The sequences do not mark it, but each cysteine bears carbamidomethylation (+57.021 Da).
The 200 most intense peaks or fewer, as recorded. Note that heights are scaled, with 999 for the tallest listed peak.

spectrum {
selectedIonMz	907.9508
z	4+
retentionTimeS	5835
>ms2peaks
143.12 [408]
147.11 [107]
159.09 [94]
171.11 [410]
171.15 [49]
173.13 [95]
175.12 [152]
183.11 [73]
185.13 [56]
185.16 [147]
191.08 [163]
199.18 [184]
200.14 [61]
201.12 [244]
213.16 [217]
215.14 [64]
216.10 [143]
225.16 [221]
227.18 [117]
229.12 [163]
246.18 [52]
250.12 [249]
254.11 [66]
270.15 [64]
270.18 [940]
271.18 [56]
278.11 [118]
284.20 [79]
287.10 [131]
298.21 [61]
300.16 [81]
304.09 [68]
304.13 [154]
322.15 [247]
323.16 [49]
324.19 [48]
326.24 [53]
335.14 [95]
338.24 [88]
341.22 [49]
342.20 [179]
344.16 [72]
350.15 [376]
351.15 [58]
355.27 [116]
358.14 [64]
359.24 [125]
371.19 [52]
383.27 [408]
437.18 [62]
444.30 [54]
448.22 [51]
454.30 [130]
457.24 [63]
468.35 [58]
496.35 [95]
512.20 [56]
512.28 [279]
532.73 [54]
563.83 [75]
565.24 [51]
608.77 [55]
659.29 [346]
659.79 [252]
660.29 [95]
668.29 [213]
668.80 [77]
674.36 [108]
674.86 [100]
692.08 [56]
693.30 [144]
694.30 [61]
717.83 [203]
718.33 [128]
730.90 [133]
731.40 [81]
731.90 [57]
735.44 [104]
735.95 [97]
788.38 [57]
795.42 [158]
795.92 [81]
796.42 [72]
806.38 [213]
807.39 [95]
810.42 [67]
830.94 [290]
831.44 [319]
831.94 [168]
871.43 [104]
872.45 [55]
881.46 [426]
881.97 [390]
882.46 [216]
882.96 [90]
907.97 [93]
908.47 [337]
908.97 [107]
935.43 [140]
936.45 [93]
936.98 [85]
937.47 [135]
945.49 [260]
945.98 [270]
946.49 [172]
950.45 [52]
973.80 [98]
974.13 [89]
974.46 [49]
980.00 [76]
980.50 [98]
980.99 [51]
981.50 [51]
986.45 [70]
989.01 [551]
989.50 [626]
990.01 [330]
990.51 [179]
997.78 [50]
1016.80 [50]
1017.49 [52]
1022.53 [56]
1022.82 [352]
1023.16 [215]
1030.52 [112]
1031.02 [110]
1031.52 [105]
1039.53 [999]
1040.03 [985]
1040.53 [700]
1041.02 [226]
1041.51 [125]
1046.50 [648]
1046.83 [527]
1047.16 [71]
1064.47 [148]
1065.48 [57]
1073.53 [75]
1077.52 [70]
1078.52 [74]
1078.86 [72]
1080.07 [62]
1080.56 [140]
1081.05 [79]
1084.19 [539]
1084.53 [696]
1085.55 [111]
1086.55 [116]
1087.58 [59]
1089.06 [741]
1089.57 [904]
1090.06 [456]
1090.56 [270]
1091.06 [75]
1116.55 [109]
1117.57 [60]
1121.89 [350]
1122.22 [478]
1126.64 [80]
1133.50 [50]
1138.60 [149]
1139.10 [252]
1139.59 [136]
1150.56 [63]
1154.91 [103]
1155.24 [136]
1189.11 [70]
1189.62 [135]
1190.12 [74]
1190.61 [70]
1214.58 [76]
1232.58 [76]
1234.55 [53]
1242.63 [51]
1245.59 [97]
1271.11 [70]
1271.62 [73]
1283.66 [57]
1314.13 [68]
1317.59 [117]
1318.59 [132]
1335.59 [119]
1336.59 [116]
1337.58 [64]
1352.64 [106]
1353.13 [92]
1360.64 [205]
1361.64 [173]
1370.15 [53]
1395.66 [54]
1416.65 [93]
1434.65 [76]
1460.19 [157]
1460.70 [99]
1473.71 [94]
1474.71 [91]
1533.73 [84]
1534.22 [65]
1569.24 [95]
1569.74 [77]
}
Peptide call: YWSQQIEESTTVVTSQTAEIGAAEMTLTELRR
How sure: 0.99
Mods: none; Elemental formula: C155H250N42O56S; Precursor error: +0.4 ppm; Explained intensity: 44%; Backbone bonds with an ion: 20 of 31; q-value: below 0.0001; Observed mass: 3627.774 Da; Stretches of unproven order: Y1-W2, S9-T10, G21-E29, L30-R31
Fragment assignments: imm. W 159.09; y1 175.12; internal EIG 300.16; a2 322.15; a2 isotope 323.16; internal SQQ 344.16; b2 350.15; b2 isotope 351.15; internal QIE 371.19; b3 437.18; y3 444.30; internal SQQI 457.24; b4 565.24; y12(2+) 674.36; y12(2+) isotope 674.86; b5 693.30; b5 isotope 694.30; y13(2+) 730.90; y13(2+) isotope 731.40; y13(2+) 2nd isotope 731.90; b6-18 788.38; y14(2+) 795.42; y14(2+) isotope 795.92; y14(2+) 2nd isotope 796.42; b6 806.38; b6 isotope 807.39; y15(2+) 830.94; y15(2+) isotope 831.44; y15(2+) 2nd isotope 831.94; y16-18(2+) 872.45; y16(2+) 881.46; y16(2+) isotope 881.97; y16(2+) 2nd isotope 882.46; y16(2+) 3rd isotope 882.96; b7 935.43; y17-17(2+) 936.98; y17-17(2+) isotope 937.47; y17(2+) 945.49; y18-18(2+) 980.00; y18-18(2+) isotope 980.50; y18(2+) 989.01; y18(2+) isotope 989.50; y18(2+) 2nd isotope 990.01; y18(2+) 3rd isotope 990.51; y19-18(2+) 1030.52; y19-18(2+) isotope 1031.02; y19-18(2+) 2nd isotope 1031.52; y19(2+) 1039.53; y19(2+) isotope 1040.03; y19(2+) 2nd isotope 1040.53; b8 1064.47; b8 isotope 1065.48; y20-18(2+) 1080.07; y20-17(2+) 1080.56; y20-17(2+) isotope 1081.05; y20(2+) 1089.06; y20(2+) isotope 1089.57; y20(2+) 2nd isotope 1090.06; y20(2+) 3rd isotope 1090.56; b9-18 1133.50; y21(2+) 1138.60; y21(2+) isotope 1139.10; y21(2+) 2nd isotope 1139.59; y22(2+) 1189.11; y22(2+) isotope 1189.62; y22(2+) 2nd isotope 1190.12; y22(2+) 3rd isotope 1190.61; b10-18 1234.55; b11-18 1335.59; b11-18 isotope 1336.59; b12-18 1434.65; b13-18 1533.73

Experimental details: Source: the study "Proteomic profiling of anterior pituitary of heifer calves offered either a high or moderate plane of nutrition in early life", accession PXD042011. Species: Bos taurus. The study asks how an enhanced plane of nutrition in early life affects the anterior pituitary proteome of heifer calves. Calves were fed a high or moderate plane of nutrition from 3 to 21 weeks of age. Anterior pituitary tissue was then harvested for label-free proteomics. Experimental condition: material: anterior pituitary; time: 21 weeks of age. Digestion: trypsin. Instrument: Q Exactive HF, HCD.